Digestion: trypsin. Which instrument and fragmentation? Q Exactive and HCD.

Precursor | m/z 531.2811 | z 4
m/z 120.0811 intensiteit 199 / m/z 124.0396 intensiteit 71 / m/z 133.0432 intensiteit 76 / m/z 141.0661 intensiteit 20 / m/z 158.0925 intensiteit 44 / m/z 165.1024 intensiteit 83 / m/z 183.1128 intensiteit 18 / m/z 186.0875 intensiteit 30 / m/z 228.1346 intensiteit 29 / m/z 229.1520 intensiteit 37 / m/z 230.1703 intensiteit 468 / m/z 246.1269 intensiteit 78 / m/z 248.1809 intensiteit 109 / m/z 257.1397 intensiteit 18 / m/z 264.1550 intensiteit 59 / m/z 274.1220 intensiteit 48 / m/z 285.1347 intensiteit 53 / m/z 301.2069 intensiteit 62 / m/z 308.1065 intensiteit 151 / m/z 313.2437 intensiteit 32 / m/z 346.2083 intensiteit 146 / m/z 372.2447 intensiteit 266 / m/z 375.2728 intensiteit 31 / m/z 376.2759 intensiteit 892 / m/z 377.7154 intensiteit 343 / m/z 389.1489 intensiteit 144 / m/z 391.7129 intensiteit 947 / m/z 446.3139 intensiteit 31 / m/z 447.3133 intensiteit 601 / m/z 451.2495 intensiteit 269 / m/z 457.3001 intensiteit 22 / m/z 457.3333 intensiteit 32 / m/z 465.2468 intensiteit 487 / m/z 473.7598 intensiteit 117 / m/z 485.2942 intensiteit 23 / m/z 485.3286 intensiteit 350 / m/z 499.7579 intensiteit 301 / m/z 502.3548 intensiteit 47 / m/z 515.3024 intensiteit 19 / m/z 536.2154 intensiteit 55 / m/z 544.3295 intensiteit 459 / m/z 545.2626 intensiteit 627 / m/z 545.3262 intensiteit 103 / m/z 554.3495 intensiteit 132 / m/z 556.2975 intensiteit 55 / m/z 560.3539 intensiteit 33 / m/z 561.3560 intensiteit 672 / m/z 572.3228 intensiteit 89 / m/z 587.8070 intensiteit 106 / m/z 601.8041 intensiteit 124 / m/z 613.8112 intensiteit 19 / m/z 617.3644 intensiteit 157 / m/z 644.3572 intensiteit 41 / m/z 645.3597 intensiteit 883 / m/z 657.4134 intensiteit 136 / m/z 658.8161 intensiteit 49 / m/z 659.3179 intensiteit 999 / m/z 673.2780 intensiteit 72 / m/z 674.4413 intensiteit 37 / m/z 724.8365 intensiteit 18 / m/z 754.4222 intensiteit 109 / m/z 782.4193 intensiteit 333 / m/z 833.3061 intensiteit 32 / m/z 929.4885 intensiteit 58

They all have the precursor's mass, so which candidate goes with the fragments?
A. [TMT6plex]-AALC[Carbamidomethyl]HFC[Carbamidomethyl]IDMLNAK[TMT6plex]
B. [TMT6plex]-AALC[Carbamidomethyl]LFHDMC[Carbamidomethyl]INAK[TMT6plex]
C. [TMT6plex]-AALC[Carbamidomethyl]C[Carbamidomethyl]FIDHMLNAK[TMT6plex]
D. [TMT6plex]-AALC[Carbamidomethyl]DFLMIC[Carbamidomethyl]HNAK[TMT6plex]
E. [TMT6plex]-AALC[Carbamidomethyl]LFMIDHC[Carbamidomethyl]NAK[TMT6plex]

A fits best. Matched b and y ions by option: 16 for A, 9 for B, 10 for C, 7 for D and 7 for E.

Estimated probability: 0.99
Annotation: b9^2 659.3179 | b5^2 391.7129 | y1 376.2759 | b4 645.3597 | y3 561.3560 | b7^2 545.2626 | y2 447.3133 | b6^2 465.2468 | whole tag 230.1703 | y3-NH3 544.3295 | b3 485.3286 | b5 782.4193 | b2 372.2447 | immonium F 120.0811 | a4 617.3644 | internal FC[Carbamidomethyl] 308.1065 | internal C[Carbamidomethyl]ID 389.1489 | y4-NH3 657.4134 | b8^2 601.8041 | a5 754.4222 | internal LC[Carbamidomethyl]-CO 246.1269 | immonium C(cam) 133.0432 | b1 301.2069 | b6 929.4885 | internal FC[Carbamidomethyl]ID 536.2154 | internal HF 285.1347 | internal LC[Carbamidomethyl] 274.1220 | internal NA-CO 158.0925 | y4 674.4413 | a3 457.3333 | internal NA 186.0875 | internal LN 228.1346 | internal HF-CO 257.1397 | b10^2 724.8365